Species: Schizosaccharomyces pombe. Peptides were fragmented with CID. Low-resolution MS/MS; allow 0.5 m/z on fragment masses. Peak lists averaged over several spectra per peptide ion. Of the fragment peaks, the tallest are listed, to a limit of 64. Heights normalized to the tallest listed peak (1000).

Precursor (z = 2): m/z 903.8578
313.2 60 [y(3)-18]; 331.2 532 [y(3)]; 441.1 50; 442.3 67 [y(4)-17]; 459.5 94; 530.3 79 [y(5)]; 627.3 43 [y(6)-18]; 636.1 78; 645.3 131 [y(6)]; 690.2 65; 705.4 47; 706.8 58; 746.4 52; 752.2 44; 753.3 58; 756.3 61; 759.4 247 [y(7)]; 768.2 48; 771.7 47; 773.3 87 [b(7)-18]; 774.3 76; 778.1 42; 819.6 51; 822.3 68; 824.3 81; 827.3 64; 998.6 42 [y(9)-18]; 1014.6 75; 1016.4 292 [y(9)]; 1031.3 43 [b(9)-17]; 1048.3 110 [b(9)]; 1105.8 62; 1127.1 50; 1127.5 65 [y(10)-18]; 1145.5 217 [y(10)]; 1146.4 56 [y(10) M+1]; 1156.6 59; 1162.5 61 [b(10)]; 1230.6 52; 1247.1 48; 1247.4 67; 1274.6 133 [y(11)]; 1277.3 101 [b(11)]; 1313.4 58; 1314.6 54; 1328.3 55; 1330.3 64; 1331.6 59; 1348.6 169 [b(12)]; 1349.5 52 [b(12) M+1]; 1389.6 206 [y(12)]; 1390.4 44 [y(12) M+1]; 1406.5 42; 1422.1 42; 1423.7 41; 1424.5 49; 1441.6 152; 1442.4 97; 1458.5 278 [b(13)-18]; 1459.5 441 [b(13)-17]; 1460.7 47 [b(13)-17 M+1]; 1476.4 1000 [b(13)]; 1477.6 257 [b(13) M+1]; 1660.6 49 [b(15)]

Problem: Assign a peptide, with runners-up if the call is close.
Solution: DNGMDEEEQNDAQPSK 0.99

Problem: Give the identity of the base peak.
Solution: mz=1476.4; ion=b(13); description=the first 13 residues (DNGMDEEEQNDAQ), charge 1+

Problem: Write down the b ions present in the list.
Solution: b9, b10, b11, b12, b13 and b15.